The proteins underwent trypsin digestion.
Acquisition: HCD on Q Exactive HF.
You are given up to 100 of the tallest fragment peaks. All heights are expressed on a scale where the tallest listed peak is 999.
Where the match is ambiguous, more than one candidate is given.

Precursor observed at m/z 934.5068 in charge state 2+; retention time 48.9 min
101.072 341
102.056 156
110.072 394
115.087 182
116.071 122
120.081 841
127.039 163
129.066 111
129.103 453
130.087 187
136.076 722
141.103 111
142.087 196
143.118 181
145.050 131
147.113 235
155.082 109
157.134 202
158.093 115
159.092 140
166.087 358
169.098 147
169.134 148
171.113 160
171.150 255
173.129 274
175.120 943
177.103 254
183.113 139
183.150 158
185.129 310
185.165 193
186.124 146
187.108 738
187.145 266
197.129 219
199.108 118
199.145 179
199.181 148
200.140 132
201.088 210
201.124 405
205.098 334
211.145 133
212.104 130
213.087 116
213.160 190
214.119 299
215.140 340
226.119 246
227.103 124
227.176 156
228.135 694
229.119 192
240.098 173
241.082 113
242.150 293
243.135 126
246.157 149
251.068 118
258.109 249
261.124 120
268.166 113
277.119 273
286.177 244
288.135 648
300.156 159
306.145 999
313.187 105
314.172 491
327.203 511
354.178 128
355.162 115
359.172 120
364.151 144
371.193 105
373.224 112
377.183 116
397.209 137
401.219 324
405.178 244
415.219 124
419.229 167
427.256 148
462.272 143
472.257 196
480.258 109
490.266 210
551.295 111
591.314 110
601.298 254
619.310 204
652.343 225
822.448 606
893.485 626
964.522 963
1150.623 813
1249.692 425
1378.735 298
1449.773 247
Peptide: GFTLAEVK[Carboxymethyl]AAGLTAAYAR
Conf.: medium
Other candidates: none
Neutral mass: 1866.999 Da
Fragment assignments: 101.072 -> int AG-CO, 102.056 -> E immonium, 120.081 -> F immonium, 129.066 -> int AG, 136.076 -> Y immonium, 143.118 -> int GL-CO, 157.134 -> int LA-CO, 158.093 -> y1-NH3, 171.113 -> int GL, 175.120 -> y1, 177.103 -> a2, 185.129 -> int LA, 187.145 -> int TL-CO, 197.129 -> int TL-H2O, 201.088 -> int AE, 201.124 -> int EV-CO, 205.098 -> b2, 215.140 -> int TL, 229.119 -> int EV, 242.150 -> int AGL, 246.157 -> y2, 286.177 -> int VK[Carboxymethyl], 288.135 -> b3-H2O, 300.156 -> int AEV, 306.145 -> b3, 313.187 -> int AAGL, 314.172 -> int LAE, 377.183 -> int AAYA, 397.209 -> int EVK[Carboxymethyl]-H2O, 401.219 -> b4-H2O, 415.219 -> int EVK[Carboxymethyl], 419.229 -> b4, 462.272 -> a5, 472.257 -> b5-H2O, 480.258 -> y4, 490.266 -> b5, 551.295 -> y5, 591.314 -> a6, 601.298 -> b6-H2O, 619.310 -> b6, 652.343 -> y6, 822.448 -> y8, 893.485 -> y9, 964.522 -> y10, 1150.623 -> y11, 1249.692 -> y12, 1378.735 -> y13, 1449.773 -> y14